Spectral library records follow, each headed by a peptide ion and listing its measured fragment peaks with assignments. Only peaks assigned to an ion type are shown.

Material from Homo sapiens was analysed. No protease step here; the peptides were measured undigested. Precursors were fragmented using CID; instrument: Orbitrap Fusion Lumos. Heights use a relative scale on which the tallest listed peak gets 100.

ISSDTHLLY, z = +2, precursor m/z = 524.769
  173.129   6 a2
  182.081   28 y1
  201.123   13 b2
  295.165   8 y2
  415.706   34 y7-18(2+)
  425.227   6 b8-18(2+)
  434.232   14 b8(2+)
  545.306   4 y4
  641.289   9 b6
  646.357   8 y5
  736.360   6 b7-18
  754.373   23 b7
  761.383   5 y6
  848.414   60 y7
  867.457   100 b8
  917.435   6 y8-18
  935.447   25 y8
ID confidence: 0.99

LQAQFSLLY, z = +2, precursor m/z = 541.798
  182.081   84 y1
  295.165   61 y2
  408.249   35 y3
  441.246   30 b4
  495.282   57 y4
  588.314   68 b5
  642.352   23 y5
  675.347   29 b6
  771.406   6 b7-17
  788.429   44 b7
  883.506   13 b8-18
  884.496   20 b8-17
  901.515   100 b8
ID confidence: 0.99

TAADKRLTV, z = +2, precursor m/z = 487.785
  145.097   13 a2
  173.092   31 b2
  308.711   55 y5(2+)
  359.155   29 b4
  366.223   12 y6(2+)
  392.740   11 y7-18(2+)
  401.743   95 y7(2+)
  429.245   13 b8(2+)
  437.262   33 y8(2+)
  616.415   100 y5
  731.442   43 y6
  802.480   32 y7
ID confidence: 0.99